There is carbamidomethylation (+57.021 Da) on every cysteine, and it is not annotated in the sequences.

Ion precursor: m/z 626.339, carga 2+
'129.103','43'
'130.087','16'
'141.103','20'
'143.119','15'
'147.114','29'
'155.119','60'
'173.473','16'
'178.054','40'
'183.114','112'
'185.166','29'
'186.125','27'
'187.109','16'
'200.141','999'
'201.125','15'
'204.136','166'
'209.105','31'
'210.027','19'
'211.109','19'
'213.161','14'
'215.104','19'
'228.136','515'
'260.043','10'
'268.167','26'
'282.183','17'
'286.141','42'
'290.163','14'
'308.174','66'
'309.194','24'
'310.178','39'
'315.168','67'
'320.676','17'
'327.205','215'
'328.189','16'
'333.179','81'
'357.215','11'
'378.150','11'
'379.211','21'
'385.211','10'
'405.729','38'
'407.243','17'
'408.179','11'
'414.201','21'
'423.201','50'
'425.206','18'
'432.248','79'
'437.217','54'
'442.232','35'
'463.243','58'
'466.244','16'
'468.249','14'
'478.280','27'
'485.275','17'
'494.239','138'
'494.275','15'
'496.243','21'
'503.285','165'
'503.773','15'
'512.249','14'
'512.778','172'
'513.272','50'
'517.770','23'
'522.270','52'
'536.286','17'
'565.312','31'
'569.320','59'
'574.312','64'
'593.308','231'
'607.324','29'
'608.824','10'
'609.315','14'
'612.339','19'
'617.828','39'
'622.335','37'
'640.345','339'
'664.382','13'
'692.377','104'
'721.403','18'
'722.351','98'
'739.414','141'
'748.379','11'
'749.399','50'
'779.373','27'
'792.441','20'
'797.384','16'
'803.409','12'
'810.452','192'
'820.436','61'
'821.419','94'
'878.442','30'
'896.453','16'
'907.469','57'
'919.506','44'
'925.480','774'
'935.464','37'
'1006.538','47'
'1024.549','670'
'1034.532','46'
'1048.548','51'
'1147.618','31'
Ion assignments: 147.114 = y1 +K; 204.136 = y2 +G; 333.179 = y3 +E; 432.248 = y4 +V; 503.285 = y5 +A; 640.345 = y6 +H; 320.676 = y6(2+); 739.414 = y7 +V; 810.452 = y8 +A; 405.729 = y8(2+); 925.480 = y9 +D; 463.243 = y9(2+); 1024.549 = y10 +V; 512.778 = y10(2+); 569.320 = y11(2+) +L; 228.136 = b2 +NL; 327.205 = b3 +V; 442.232 = b4 +D; 513.272 = b5 +A; 612.339 = b6 +V; 749.399 = b7 +H; 820.436 = b8 +A; 919.506 = b9 +V; 1048.548 = b10 +E; 129.103 = y1-18; 130.087 = y1-17; 186.125 = y2-18; 187.109 = y2-17; 315.168 = y3-18; 485.275 = y5-18; 622.335 = y6-18; 721.403 = y7-18; 792.441 = y8-18; 907.469 = y9-18; 1006.538 = y10-18; 503.773 = y10-18(2+); 211.109 = b2-17; 309.194 = b3-18; 310.178 = b3-17; 425.206 = b4-17; 496.243 = b5-17; 803.409 = b8-17; 200.141 = a2; 617.828 = parent-17(2+); 185.166 = LV-28 internal; 209.105 = HA internal; 213.161 = LV internal; 215.104 = VD internal; 286.141 = VDA internal; 308.174 = AVH internal; 328.189 = LVD internal; 379.211 = AVHA internal; 385.211 = VDAV internal; 407.243 = VHAV internal; 423.201 = DAVH internal; 437.217 = HAVE internal
What it could be:
#1 NLVDAVHAVEGK: almost certain
Modifications: none
Monoisotopic mass: 1250.6619 Da
Matched intensity: 78%
Backbone bonds with an ion: 11 of 11
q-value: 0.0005
Neutral mass: 1250.663 Da
Order taken from the database: none

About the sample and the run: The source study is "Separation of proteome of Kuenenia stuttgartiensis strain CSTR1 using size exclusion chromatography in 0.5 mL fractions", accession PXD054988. Taxon: Candidatus Kuenenia stuttgartensis. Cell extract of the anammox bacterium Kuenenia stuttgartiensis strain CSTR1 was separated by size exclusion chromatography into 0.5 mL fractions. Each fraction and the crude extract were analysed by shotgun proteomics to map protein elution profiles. Sample details: run type: fraction series; strain: CSTR1; material: cell extract; extract: size exclusion fraction F17 (0.5 mL); fraction: F17. The peptides come from proteins digested with trypsin. Spectra from Orbitrap Fusion, fragmentation method HCD.